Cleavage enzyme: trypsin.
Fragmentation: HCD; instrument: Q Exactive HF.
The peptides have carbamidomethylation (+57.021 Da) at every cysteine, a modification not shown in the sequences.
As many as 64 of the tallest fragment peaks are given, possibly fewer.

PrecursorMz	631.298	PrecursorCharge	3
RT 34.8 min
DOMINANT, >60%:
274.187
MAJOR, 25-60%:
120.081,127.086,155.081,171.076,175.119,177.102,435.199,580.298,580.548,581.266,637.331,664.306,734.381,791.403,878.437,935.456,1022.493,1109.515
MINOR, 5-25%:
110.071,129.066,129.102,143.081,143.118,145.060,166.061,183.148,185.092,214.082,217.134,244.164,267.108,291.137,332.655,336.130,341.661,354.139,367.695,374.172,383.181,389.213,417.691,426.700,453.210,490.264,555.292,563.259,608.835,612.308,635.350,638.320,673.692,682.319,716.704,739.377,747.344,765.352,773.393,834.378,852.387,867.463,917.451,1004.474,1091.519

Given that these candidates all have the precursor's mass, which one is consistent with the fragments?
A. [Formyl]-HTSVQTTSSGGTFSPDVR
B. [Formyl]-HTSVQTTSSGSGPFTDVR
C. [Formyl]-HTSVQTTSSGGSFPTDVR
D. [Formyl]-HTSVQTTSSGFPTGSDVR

B - [Formyl]-HTSVQTTSSGSGPFTDVR. Count the b and y ions that match: 15 for A, 20 for B, 18 for C and 15 for D.

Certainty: highly likely
Interpreted peaks:
* 175.119 = y1 +R
* 274.187 = y2 +V
* 389.213 = y3 +D
* 490.264 = y4 +T
* 637.331 = y5 +F
* 734.381 = y6 +P
* 367.695 = y6^2
* 791.403 = y7 +G
* 878.437 = y8 +S
* 935.456 = y9 +G
* 1022.493 = y10 +S
* 1109.515 = y11 +S
* 166.061 = b1 +[Formyl]-H
* 267.108 = b2 +T
* 354.139 = b3 +S
* 453.210 = b4 +V
* 581.266 = b5 +Q
* 291.137 = b5^2
* 682.319 = b6 +T
* 341.661 = b6^2
* 773.393 = y7-H2O
* 917.451 = y9-H2O
* 1004.474 = y10-H2O
* 1091.519 = y11-H2O
* 336.130 = b3-H2O
* 435.199 = b4-H2O
* 563.259 = b5-H2O
* 664.306 = b6-H2O
* 332.655 = b6-H2O^2
* 765.352 = b7-H2O
* 383.181 = b7-H2O^2
* 852.387 = b8-H2O
* 426.700 = b8-H2O^2
* 127.086 = internal-GP-CO
* 145.060 = internal-SG
* 155.081 = internal-GP
* 110.071 = imm H
* 120.081 = imm F